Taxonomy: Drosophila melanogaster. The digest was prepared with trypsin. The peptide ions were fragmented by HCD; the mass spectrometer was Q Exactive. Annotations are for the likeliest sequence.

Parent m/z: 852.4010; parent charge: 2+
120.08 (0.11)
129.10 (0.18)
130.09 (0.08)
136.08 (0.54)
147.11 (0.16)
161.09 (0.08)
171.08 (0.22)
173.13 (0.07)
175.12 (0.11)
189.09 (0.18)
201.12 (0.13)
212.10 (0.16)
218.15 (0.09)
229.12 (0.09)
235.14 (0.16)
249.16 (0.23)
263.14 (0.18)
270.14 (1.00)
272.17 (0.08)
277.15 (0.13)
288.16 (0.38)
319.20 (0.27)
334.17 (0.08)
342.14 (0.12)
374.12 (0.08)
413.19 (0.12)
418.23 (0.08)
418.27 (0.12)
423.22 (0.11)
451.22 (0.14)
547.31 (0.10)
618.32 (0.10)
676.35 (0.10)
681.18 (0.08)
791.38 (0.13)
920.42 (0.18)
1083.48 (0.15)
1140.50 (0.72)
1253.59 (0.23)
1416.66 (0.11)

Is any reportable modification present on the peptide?
None.

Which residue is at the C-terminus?
Lysine (K)

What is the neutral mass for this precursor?
The m/z less the proton mass (1.00728), all multiplied by 2, is 1702.787 Da.

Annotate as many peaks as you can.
{"270.14": "b3-H2O", "1140.50": "y10", "136.08": "imm Y", "288.16": "b3", "319.20": "y3", "249.16": "internal YL-CO", "1253.59": "y11", "171.08": "b2-H2O", "920.42": "y8", "189.09": "b2", "263.14": "internal VY", "129.10": "y1-H2O", "235.14": "internal VY-CO", "147.11": "y1", "1083.48": "y9", "451.22": "b4", "791.38": "y7", "201.12": "y2-NH3", "277.15": "internal YL", "418.27": "y4", "423.22": "a4", "1416.66": "y12", "676.35": "y6", "547.31": "y5", "229.12": "internal EV", "218.15": "y2", "374.12": "internal EDE", "334.17": "internal YLG", "161.09": "a2", "130.09": "y1-NH3"}

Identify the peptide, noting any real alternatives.
STVYLGYEDEEVTAK
How sure: confident